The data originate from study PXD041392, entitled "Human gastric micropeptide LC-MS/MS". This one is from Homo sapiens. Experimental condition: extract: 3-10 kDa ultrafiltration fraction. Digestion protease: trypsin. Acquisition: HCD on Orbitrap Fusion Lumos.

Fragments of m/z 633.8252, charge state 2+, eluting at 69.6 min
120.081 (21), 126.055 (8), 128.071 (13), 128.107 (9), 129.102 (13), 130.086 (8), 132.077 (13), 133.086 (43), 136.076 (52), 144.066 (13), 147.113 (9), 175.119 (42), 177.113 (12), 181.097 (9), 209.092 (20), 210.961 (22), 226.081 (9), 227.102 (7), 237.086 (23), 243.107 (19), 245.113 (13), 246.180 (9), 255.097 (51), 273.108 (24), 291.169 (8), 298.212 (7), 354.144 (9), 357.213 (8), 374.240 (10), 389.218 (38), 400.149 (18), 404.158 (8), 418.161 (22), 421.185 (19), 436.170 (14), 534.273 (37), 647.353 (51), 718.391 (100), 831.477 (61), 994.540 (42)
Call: (+42.01)-ETYLAILMDR, probability 85%
Modifications: acetylation on the N-terminus; Formula: C56H91N13O18S; Monoisotopic mass: 1265.6326 Da; Precursor error: +2.6 ppm; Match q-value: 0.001; From protein: Succinate--CoA ligase [GDP-forming] subunit beta, mitochondrial (SUCLG2, Q96I99); Position in protein: 151-160; Stretches of unproven order: E1-T2, M8-D9
Peak assignments:
ion	m/z
y1+	175.12
y3+	421.19
y4+	534.27
y5+	647.35
y6+	718.39
y7+	831.48
y8+	994.54
b2+	273.11
b3+	436.17
y3-NH3+	404.16
b2-H2O+	255.10
b3-H2O+	418.16
a1+	144.07
a2+	245.11
internal LAI	298.21
imm(Y)	136.08